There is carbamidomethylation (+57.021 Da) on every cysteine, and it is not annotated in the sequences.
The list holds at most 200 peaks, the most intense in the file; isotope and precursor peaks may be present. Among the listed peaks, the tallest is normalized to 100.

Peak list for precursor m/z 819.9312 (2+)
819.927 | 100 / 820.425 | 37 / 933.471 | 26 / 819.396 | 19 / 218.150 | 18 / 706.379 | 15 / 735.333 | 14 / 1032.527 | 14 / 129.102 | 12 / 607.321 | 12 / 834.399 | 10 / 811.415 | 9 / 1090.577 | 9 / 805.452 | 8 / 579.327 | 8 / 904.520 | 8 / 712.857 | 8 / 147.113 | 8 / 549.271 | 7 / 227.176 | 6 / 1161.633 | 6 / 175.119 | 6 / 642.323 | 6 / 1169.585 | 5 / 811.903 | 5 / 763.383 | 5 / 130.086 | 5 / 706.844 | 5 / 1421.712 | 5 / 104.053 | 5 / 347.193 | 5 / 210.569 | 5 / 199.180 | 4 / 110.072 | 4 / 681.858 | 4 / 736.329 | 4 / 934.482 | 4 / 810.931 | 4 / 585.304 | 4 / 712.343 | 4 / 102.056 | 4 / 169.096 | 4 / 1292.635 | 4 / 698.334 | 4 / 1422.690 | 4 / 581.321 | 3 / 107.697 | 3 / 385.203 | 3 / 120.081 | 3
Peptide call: ILENHVVVGEAMEAK
Est. probability: 0.99
Next best: none close
Elemental formula: C71H119N19O23S | Theoretical neutral mass: 1637.8447 Da | Bonds covered: 13 of 14 | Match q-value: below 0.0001 | Observed mass: 1637.848 Da
Identified fragments:
Imm-E	102.056
Imm-M	104.053
Imm-H	110.072
y1-H2O	129.102
y1-NH3	130.086
y1	147.113
a2	199.180
y2	218.150
b2	227.176
y3	347.193
y5	549.271
a5	579.327
b11^2	581.321
y11^2	585.304
b5	607.321
y12^2	642.323
y13-NH3^2	698.334
b6	706.379
y13^2	706.844
y7	735.333
y14^2	763.383
b7	805.452
precursor-H2O^2	810.931
precursor-NH3^2	811.415
precursor^2	819.927
precursor^2 M+1	820.425
y8	834.399
b8	904.520
y9	933.471
y9 M+1	934.482
y10	1032.527
b10	1090.577
b11	1161.633
y11	1169.585
b13	1421.712

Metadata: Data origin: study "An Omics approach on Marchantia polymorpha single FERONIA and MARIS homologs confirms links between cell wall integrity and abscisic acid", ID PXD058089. Biological source: Marchantia polymorpha. Enzyme used for proteolysis: trypsin. For these measurements the instrument was Q Exactive Plus and fragmentation was done by HCD.